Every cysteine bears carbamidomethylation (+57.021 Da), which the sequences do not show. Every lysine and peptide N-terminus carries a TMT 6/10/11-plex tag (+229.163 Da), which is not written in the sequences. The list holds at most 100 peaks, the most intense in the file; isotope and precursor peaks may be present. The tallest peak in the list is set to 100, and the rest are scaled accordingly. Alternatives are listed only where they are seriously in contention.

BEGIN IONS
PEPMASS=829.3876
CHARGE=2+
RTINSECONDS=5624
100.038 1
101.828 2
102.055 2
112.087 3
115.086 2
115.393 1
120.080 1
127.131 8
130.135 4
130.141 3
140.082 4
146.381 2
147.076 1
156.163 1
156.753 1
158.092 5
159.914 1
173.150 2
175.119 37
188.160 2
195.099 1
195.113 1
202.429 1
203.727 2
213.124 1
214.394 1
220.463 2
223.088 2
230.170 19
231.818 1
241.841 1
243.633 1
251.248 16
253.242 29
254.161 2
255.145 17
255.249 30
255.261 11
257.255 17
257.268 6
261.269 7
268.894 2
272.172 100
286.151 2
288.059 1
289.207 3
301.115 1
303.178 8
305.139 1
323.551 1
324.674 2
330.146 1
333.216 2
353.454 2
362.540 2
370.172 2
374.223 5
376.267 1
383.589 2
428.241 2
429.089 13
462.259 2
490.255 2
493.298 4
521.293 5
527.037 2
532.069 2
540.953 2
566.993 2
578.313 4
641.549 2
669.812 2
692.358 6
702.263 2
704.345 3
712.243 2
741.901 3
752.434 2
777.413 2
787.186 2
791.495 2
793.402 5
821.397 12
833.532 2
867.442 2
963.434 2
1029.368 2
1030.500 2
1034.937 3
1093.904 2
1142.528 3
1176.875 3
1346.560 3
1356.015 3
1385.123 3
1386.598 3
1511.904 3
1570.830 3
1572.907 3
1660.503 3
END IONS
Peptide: SGFGNEFSSEDPR - 0.99
Mods: only the fixed ones
Molecular formula: C68[13C]4H105N18[15N]O26
Theoretical neutral mass: 1656.7583 Da
Error: +1.4 ppm
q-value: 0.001
Organism: Cyprinodon variegatus
Neutral mass: 1656.761 Da
Termini: one end was not made by the enzyme
Order not shown by the fragments: S1-G2, F7-S9, E10-D11
Annotation: 102.055 (immonium E) | 112.087 (immonium R-NH3) | 120.080 (immonium F) | 127.131 (reporter) | 130.135 (reporter) | 130.141 (reporter) | 158.092 (y1-NH3) | 175.119 (y1) | 230.170 (whole tag) | 254.161 (y2-H2O) | 255.145 (y2-NH3) | 272.172 (y2) | 289.207 (a1) | 301.115 (int(GNE)) | 370.172 (y3-NH3) | 374.223 (b2) | 493.298 (a3) | 521.293 (b3) | 578.313 (b4) | 692.358 (b5) | 793.402 (a6) | 821.397 (b6) | 1142.528 (b9) | 1386.598 (b11)

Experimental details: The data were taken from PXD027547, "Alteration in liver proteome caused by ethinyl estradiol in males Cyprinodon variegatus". Source organism: Cyprinodon variegatus. Conditions of this sample: run type: fraction series; material: liver; sex: male; TMT mix: 5 ethinyl estradiol 100 ng/L pools and 5 solvent control (DMSO) pools; time: 7 days exposure. The proteins underwent trypsin digestion. Instrument: LTQ Orbitrap Elite.